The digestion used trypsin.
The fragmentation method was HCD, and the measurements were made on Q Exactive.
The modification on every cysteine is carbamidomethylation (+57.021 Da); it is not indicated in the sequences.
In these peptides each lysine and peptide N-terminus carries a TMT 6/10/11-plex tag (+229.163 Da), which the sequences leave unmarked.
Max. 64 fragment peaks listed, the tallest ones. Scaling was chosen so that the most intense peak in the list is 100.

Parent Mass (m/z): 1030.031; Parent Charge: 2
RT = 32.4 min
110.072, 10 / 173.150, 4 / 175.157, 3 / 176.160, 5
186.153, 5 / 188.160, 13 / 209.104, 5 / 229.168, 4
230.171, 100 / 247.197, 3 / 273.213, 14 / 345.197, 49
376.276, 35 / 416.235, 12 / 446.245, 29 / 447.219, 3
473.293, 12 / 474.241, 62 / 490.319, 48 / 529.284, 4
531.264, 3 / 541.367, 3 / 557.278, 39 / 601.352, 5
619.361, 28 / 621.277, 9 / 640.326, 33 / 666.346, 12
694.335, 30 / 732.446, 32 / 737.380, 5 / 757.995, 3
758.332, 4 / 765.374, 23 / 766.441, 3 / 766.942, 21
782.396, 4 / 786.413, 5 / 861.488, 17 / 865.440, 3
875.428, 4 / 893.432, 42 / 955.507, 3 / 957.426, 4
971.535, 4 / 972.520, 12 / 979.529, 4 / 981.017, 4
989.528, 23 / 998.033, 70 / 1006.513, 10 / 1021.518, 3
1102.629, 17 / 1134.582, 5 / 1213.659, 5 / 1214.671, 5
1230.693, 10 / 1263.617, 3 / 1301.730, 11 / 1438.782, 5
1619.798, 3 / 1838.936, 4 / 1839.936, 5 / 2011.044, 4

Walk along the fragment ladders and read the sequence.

For precursor m/z 1030.031 and charge 2+: neutral mass 2058.047 Da.

With water plus a proton (19.018) as the starting point, the y ladder from the C-terminus reads:
y1 376.276: +357.258 = K(+229.16)
y2 490.319: +114.043 = N
y3 619.361: +129.042 = E
y4 732.446: +113.085 = L/I
y5 861.488: +129.042 = E
y7 1102.629: +241.141 = a gap, perhaps L/I + Q
y8 1230.693: +128.064 = Q
y9 1301.730: +71.037 = A
y10 1438.782: +137.052 = H
From the last y ion up to MH+: 620.27 = an open gap

b ladder, read from the N-terminal end, beginning with a proton (1.007):
b1 345.197: +344.190 = D with the terminal +229.16
b2 474.241: +129.044 = E
b3 621.277: +147.036 = M(+15.99)
b4 758.332: +137.055 = H
b6 957.426: +199.094 = a gap, perhaps A + Q

Combined: DEM[Oxidation]HAQ[241.141]ELENK. These steps give only the mass of each gap. Read L as L or I.

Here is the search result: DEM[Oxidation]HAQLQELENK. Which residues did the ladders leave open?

Gap 241.141 -> LQ (241.143)
Its calculated mass is 2058.046 Da, and the precursor gives 2058.047.

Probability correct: 99%
Matched peaks: 110.072 immonium H, 209.104 int HA, 230.171 tag ion, 345.197 b1, 376.276 y1, 446.245 a2, 473.293 y2-NH3, 474.241 b2, 490.319 y2, 557.278 b3-CH4SO, 601.352 y3-H2O, 619.361 y3, 621.277 b3, 694.335 b4-CH4SO, 732.446 y4, 758.332 b4, 765.374 b5-CH4SO, 861.488 y5, 893.432 b6-CH4SO, 957.426 b6, 971.535 y6-H2O, 972.520 y6-NH3, 998.033 parent-CH4SO^2, 1006.513 b7-CH4SO, 1021.518 parent-NH3^2, 1102.629 y7, 1134.582 b8-CH4SO, 1213.659 y8-NH3, 1214.671 y8-NH3+i, 1230.693 y8, 1263.617 b9-CH4SO, 1301.730 y9, 1438.782 y10